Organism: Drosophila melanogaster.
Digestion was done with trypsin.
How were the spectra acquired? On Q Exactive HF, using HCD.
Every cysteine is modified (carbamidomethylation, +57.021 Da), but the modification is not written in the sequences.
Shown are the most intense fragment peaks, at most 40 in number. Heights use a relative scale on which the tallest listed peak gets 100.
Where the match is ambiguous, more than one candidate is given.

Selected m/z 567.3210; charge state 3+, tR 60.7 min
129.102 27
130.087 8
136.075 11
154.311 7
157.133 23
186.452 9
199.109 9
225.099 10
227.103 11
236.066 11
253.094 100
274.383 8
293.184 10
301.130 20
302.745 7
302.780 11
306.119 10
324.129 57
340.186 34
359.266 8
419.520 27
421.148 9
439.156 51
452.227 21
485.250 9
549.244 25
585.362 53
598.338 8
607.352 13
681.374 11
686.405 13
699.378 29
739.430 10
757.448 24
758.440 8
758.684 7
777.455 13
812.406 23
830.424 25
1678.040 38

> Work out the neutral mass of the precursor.
1698.941 Da; that is (m/z − 1.00728) times 3.

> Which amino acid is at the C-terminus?
K, lysine.

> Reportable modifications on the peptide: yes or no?
No reportable modification.

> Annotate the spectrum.
mz,ion
359.266,y3
585.362,y5
293.184,y5^2
686.405,y6
757.448,y7
485.250,b4
598.338,b5
699.378,b6
830.424,b7
129.102,y1-H2O
130.087,y1-NH3
739.430,y7-H2O
681.374,b6-H2O
812.406,b7-H2O
157.133,a2
340.186,internal PEL
136.075,immonium Y

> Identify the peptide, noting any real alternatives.
1. AIYHLTMLATPELVK (confidence 99%)

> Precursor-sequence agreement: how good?
Calculated m/z 567.3199 implies an error of +1.9 ppm.

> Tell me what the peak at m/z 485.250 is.
m/z 485.250 is identified as b4, representing the first 4 residues (AIYH), charge 1+.

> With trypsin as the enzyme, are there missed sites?
The peptide contains none.